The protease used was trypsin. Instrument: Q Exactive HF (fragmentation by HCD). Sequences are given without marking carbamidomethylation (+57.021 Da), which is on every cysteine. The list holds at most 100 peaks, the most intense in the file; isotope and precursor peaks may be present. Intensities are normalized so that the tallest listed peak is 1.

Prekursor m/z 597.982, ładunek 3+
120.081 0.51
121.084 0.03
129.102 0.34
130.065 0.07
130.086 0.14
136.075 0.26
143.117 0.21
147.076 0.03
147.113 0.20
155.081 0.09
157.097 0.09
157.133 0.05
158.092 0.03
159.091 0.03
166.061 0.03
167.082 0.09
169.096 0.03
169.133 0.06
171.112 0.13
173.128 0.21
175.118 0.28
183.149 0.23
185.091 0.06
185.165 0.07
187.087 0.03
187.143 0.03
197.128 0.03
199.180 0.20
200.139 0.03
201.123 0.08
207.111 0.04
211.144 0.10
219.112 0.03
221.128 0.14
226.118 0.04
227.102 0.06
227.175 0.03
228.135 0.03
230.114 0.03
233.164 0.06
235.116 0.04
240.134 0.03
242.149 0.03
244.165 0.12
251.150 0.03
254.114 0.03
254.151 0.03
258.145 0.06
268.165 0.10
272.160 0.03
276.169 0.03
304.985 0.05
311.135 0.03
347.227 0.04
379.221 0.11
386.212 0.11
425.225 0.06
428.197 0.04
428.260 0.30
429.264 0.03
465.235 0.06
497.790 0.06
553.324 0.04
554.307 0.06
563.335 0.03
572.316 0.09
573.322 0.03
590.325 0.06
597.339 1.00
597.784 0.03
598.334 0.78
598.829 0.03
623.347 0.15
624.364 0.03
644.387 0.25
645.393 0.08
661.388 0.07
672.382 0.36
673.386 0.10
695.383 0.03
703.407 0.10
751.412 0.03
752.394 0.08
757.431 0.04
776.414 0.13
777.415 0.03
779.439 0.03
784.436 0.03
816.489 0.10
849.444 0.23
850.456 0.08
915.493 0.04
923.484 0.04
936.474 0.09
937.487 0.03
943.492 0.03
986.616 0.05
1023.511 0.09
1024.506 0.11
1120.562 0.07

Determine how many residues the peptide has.
Residue count: 16.

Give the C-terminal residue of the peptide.
Arginine, i.e. R.

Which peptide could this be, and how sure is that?
1. RVTAPFPSSPESFITR (99%)

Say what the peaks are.
175.118 = y1 | 276.169 = y2 | 623.347 = y5 | 752.394 = y6 | 849.444 = y7 | 425.225 = y7++ | 936.474 = y8 | 1023.511 = y9 | 1120.562 = y10 | 428.260 = b4 | 672.382 = b6 | 943.492 = b9 | 158.092 = y1-NH3 | 120.081 = b2-NH3++ | 254.151 = b5-H2O++ | 751.412 = b7-H2O | 644.387 = a6 | 272.160 = int VTA | 429.264 = b4 iso1 | 645.393 = a6 iso1 | 673.386 = b6 iso1 | 1024.506 = y9 iso1

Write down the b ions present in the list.
b4, b6 and b9.

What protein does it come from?
Nuclear receptor coactivator 3 (Ncoa3, O09000), residues 253 to 268.